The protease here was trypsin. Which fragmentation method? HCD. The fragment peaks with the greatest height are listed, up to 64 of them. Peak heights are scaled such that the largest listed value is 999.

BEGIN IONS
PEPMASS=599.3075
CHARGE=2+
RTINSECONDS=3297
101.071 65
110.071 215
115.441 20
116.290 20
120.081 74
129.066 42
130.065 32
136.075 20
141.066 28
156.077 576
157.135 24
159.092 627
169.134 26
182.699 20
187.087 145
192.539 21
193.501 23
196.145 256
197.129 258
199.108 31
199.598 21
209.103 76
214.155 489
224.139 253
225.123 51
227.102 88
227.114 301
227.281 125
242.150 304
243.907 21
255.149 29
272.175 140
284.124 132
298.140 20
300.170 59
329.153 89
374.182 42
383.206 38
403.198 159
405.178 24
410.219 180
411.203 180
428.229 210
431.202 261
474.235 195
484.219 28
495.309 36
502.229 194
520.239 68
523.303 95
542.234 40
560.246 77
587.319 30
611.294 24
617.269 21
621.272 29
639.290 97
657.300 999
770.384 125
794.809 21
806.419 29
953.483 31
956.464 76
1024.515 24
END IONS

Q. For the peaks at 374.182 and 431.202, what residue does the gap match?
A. Gap: 57.020 | Match: glycine (G) | Residue mass: 57.021

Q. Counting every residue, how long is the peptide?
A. Number of residues: 10.

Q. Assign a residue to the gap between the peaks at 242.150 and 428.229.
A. The two peaks differ by 186.079; this matches tryptophan (W), residue mass 186.079.

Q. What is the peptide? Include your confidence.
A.
  QLWIPEGFAH: 99%

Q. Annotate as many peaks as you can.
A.
- 657.300: y6
- 159.092: imm. W
- 156.077: y1
- 214.155: a2
- 242.150: b2
- 227.114: y2
- 431.202: y4
- 224.139: b2-H2O
- 110.071: imm. H
- 428.229: b3
- 502.229: int(PEGFA)
- 410.219: b3-H2O
- 411.203: b3-NH3
- 272.175: int(LW-CO)
- 284.124: int(PEG)
- 770.384: y7
- 639.290: y6-H2O
- 523.303: b4-H2O
- 329.153: y6²⁺
- 227.102: int(PE)
- 560.246: y5
- 956.464: y8
- 209.103: y2-H2O
- 120.081: imm. F
- 101.071: a1
- 300.170: int(LW)
- 225.123: b2-NH3
- 374.182: y3
- 542.234: y5-H2O
- 199.108: int(PE-CO)
- 953.483: b8-H2O
- 806.419: b7-H2O
- 405.178: int(EGFA)

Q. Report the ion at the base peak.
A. What appears at m/z 657.300 is y6, namely the last 6 residues (PEGFAH), charge 1+.

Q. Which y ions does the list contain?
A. y1, y2, y3, y4, y5, y6, y7 and y8.

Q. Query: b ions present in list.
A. b2 and b3.

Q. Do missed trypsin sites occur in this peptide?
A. None were missed.